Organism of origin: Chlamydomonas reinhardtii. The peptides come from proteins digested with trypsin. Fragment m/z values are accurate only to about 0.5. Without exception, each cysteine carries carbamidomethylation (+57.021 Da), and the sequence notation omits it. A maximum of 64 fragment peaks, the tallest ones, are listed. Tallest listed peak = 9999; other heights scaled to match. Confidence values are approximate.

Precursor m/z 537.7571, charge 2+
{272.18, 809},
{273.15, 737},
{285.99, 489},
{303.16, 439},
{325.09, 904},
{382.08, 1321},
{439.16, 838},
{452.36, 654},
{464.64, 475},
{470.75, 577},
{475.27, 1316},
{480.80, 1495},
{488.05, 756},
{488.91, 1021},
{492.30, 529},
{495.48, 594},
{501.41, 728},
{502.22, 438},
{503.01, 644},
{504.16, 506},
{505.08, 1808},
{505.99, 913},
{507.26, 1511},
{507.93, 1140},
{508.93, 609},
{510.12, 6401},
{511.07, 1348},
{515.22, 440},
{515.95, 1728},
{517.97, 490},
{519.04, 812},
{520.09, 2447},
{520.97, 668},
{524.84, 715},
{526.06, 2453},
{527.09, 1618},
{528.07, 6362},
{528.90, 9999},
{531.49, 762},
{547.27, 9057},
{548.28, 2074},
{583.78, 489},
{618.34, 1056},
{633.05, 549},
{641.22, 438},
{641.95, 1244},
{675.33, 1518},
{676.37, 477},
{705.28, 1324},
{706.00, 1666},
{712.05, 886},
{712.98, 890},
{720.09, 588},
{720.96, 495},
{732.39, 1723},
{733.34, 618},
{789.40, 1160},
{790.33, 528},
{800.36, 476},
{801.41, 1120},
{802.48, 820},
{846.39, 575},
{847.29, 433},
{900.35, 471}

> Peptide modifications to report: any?
No modification to report.

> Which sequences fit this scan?
GGGGGGGGAPFQR (confident)

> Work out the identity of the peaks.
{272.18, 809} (unassigned),
{273.15, 737} (unassigned),
{285.99, 489} (unassigned),
{303.16, 439} (y2),
{325.09, 904} (b6-H2O),
{382.08, 1321} (b7-H2O),
{439.16, 838} (b8-H2O),
{452.36, 654} (y10++),
{464.64, 475} (unassigned),
{470.75, 577} (unassigned),
{475.27, 1316} (unassigned),
{480.80, 1495} (y11++),
{488.05, 756} (unassigned),
{488.91, 1021} (unassigned),
{492.30, 529} (unassigned),
{495.48, 594} (unassigned),
{501.41, 728} (unassigned),
{502.22, 438} (unassigned),
{503.01, 644} (unassigned),
{504.16, 506} (unassigned),
{505.08, 1808} (unassigned),
{505.99, 913} (unassigned),
{507.26, 1511} (unassigned),
{507.93, 1140} (unassigned),
{508.93, 609} (unassigned),
{510.12, 6401} (b9-H2O),
{511.07, 1348} (b9-H2O M+1),
{515.22, 440} (unassigned),
{515.95, 1728} (unassigned),
{517.97, 490} (unassigned),
{519.04, 812} (unassigned),
{520.09, 2447} (unassigned),
{520.97, 668} (unassigned),
{524.84, 715} (unassigned),
{526.06, 2453} (unassigned),
{527.09, 1618} (unassigned),
{528.07, 6362} (unassigned),
{528.90, 9999} (parent-H2O++),
{531.49, 762} (unassigned),
{547.27, 9057} (y4),
{548.28, 2074} (y4 M+1),
{583.78, 489} (unassigned),
{618.34, 1056} (y5),
{633.05, 549} (unassigned),
{641.22, 438} (unassigned),
{641.95, 1244} (unassigned),
{675.33, 1518} (y6),
{676.37, 477} (y6 M+1),
{705.28, 1324} (unassigned),
{706.00, 1666} (unassigned),
{712.05, 886} (unassigned),
{712.98, 890} (unassigned),
{720.09, 588} (unassigned),
{720.96, 495} (unassigned),
{732.39, 1723} (y7),
{733.34, 618} (y7 M+1),
{789.40, 1160} (y8),
{790.33, 528} (y8 M+1),
{800.36, 476} (unassigned),
{801.41, 1120} (unassigned),
{802.48, 820} (unassigned),
{846.39, 575} (y9),
{847.29, 433} (unassigned),
{900.35, 471} (b12)

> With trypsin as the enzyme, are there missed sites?
No, none.

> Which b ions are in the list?
b12.